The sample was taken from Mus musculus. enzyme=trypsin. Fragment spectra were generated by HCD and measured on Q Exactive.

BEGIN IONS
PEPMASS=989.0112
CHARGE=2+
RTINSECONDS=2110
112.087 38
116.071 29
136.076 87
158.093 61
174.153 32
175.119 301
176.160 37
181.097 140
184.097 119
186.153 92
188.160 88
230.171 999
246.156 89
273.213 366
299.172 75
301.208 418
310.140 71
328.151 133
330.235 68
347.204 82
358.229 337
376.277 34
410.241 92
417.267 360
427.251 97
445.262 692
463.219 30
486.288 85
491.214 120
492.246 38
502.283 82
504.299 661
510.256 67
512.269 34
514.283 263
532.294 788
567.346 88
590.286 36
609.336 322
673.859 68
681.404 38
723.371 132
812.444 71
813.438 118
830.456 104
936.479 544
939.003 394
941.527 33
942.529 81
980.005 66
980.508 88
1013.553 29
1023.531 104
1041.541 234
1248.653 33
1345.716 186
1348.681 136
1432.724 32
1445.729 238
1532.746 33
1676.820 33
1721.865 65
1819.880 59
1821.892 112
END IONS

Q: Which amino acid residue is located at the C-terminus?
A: Arginine, R.

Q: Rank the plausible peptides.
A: [TMT6plex]-AGSSPPSK[Succinyl]PTEYVTAR
Match probability: 90%

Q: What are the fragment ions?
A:
m/z 112.087: R-NH3 immonium
m/z 136.076: Y immonium
m/z 158.093: y1-NH3
m/z 175.119: y1
m/z 230.171: cleaved tag
m/z 246.156: y2
m/z 273.213: a1
m/z 301.208: b1
m/z 310.140: int. PTE-H2O
m/z 328.151: int. PTE
m/z 330.235: a2
m/z 347.204: y3
m/z 358.229: b2
m/z 417.267: a3
m/z 427.251: b3-H2O
m/z 445.262: b3
m/z 491.214: int. PTEY
m/z 504.299: a4
m/z 510.256: int. PPSK[Succinyl]
m/z 512.269: b8-H2O 2+
m/z 514.283: b4-H2O
m/z 532.294: b4
m/z 590.286: int. PTEYV
m/z 609.336: y5
m/z 723.371: y12 2+
m/z 813.438: b7
m/z 936.479: y8
m/z 980.005: precursor-H2O 2+
m/z 980.508: precursor-H2O 2+ 13C
m/z 1013.553: a8
m/z 1023.531: b8-H2O
m/z 1041.541: b8
m/z 1348.681: y11
m/z 1445.729: y12
m/z 1676.820: y15

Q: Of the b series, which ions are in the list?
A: b1, b2, b3, b4, b7 and b8.

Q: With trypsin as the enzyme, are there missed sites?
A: No site was missed.

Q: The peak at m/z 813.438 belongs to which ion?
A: The peak at m/z 813.438 is the ion b7, which here means the first 7 residues (AGSSPPS), charge 1+.

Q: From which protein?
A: Titin (Ttn, A2ASS6), residues 20961 to 20976.